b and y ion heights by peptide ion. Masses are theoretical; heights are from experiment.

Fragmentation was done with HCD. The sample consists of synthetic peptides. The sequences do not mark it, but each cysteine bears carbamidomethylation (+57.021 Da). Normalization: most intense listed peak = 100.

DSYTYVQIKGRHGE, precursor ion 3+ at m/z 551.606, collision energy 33
148.060|3.00% "y1"
203.066|21.00% "b2"
342.141|6.00% "y3"
342.183|2.00% "y6++"
366.130|3.00% "b3"
398.725|4.00% "y7++"
462.754|13.00% "y8++"
467.177|2.00% "b4"
498.242|2.00% "y4"
512.288|37.99% "y9++"
555.263|27.00% "y5"
593.820|56.98% "y10++"
644.344|100.00% "y11++"
683.358|25.00% "y6"
725.875|40.99% "y12++"
769.392|3.00% "y13++"
796.442|15.00% "y7"
924.501|13.00% "y8"
1023.569|5.00% "y9"
1186.633|2.00% "y10"

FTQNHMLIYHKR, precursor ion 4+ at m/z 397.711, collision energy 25
175.119|7.00% "y1"
220.640|6.00% "y3++"
249.123|5.00% "b2"
302.172|10.00% "y4++"
303.214|8.00% "y2"
358.714|5.00% "y5++"
366.539|5.00% "y8+++"
404.554|6.00% "y9+++"
415.256|6.00% "y6++"
440.273|16.00% "y3"
447.240|11.00% "y10+++"
480.922|100.00% "y11+++"
549.305|10.00% "y8++"
603.336|20.00% "y4"
606.327|24.00% "y9++"
670.356|1.00% "y10++"
716.420|8.00% "y5"
829.504|5.00% "y6"
960.545|2.00% "y7"

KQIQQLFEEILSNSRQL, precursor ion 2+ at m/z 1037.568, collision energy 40
257.161|81.46% "b2"
260.160|11.11% "y2"
370.245|64.83% "b3"
416.262|18.51% "y3"
498.303|22.22% "b4"
503.294|38.88% "y4"
617.337|27.78% "y5"
626.362|12.96% "b5"
704.369|98.10% "y6"
739.446|14.82% "b6"
817.453|98.10% "y7"
930.537|77.76% "y8"
1015.557|5.55% "b8"
1059.579|72.20% "y9"
1144.600|7.41% "b9"
1188.622|75.90% "y10"
1335.690|100.00% "y11"
1448.774|38.88% "y12"
1576.833|7.41% "y13"

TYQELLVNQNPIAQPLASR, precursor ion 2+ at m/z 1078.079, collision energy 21
175.119|8.00% "y1"
262.151|14.00% "y2"
333.188|15.00% "y3"
393.177|5.00% "b3"
522.219|6.00% "b4"
543.325|100.00% "y5"
635.304|17.00% "b5"
671.383|38.99% "y6"
742.421|27.00% "y7"
748.388|28.00% "b6"
847.456|31.01% "b7"
881.994|5.00% "y16++"
946.023|11.00% "y17++"
952.557|56.01% "y9"
961.499|6.00% "b8"
1066.600|40.99% "y10"
1089.557|20.00% "b9"
1194.659|13.00% "y11"
1203.600|28.00% "b10"
1308.702|60.01% "y12"
1407.770|25.00% "y13"
1413.737|11.00% "b12"
1484.774|13.00% "b13"
1520.854|15.00% "y14"
1612.833|35.01% "b14"
1633.938|6.00% "y15"
1762.981|4.00% "y16"
1822.970|5.00% "b16"
1894.007|6.00% "b17"

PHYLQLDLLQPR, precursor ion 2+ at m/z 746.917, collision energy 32
175.119|3.00% "y1"
235.119|100.00% "b2"
272.172|12.00% "y2"
398.182|18.01% "b3"
400.230|6.00% "y3"
511.266|6.00% "b4"
513.314|4.00% "y4"
626.398|26.00% "y5"
639.325|4.00% "b5"
698.391|26.00% "y11++"
741.425|15.00% "y6"
752.409|3.00% "b6"
854.509|18.99% "y7"
867.436|4.00% "b7"
980.520|2.00% "b8"
982.568|31.01% "y8"
1093.604|3.00% "b9"
1095.652|49.00% "y9"
1221.663|2.00% "b10"
1258.715|75.98% "y10"
1395.774|3.00% "y11"

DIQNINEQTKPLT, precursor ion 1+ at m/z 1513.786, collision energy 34
229.118|11.00% "b2"
233.150|1.00% "y2"
330.202|23.00% "y3"
357.177|45.00% "b3"
458.297|29.00% "y4"
471.220|100.00% "b4"
559.345|10.00% "y5"
584.304|62.99% "b5"
687.404|9.00% "y6"
698.347|9.00% "b6"
816.446|7.00% "y7"
827.389|32.01% "b7"
930.489|11.00% "y8"
955.448|5.00% "b8"
1043.573|3.00% "y9"
1056.496|8.00% "b9"
1157.616|3.00% "y10"
1184.591|2.00% "b10"
1281.643|4.00% "b11"
1285.675|1.00% "y11"
1394.727|3.00% "b12"

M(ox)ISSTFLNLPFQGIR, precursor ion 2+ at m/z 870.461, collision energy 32
175.119|17.00% "y1"
261.127|48.00% "b2"
345.224|10.00% "y3"
348.159|28.00% "b3"
473.283|7.00% "y4"
717.404|100.00% "y6"
830.488|23.00% "y7"
944.531|48.00% "y8"
1057.615|38.99% "y9"
1204.684|28.00% "y10"
1305.731|16.00% "y11"
1392.763|21.00% "y12"
1479.795|37.99% "y13"

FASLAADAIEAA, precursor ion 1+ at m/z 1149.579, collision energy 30
219.113|30.86% "b2"
306.145|65.43% "b3"
419.229|35.79% "b4"
490.266|72.85% "b5"
561.303|49.39% "b6"
660.320|24.69% "y7"
676.330|86.43% "b7"
747.367|100.00% "b8"
860.451|22.22% "b9"

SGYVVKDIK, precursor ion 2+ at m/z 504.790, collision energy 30
145.061|6.00% "b2"
147.113|24.00% "y1"
260.197|100.00% "y2"
308.124|36.01% "b3"
351.231|3.00% "y6++"
375.224|7.00% "y3"
407.193|18.99% "b4"
432.763|16.00% "y7++"
461.274|9.00% "y8++"
503.319|13.00% "y4"
506.261|10.00% "b5"
602.387|33.01% "y5"
634.356|2.00% "b6"
701.456|31.01% "y6"
749.383|66.99% "b7"
862.467|8.00% "b8"
864.519|6.00% "y7"
921.540|3.00% "y8"

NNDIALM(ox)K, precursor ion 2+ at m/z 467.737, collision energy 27
147.113|25.00% "y1"
229.093|41.99% "b2"
294.148|31.01% "y2"
296.180|1.00% "y5++"
344.120|28.00% "b3"
407.232|35.01% "y3"
410.715|3.00% "y7++"
457.204|5.00% "b4"
478.269|100.00% "y4"
528.241|2.00% "b5"
591.353|50.00% "y5"
641.325|1.00% "b6"
706.380|54.98% "y6"
820.423|12.00% "y7"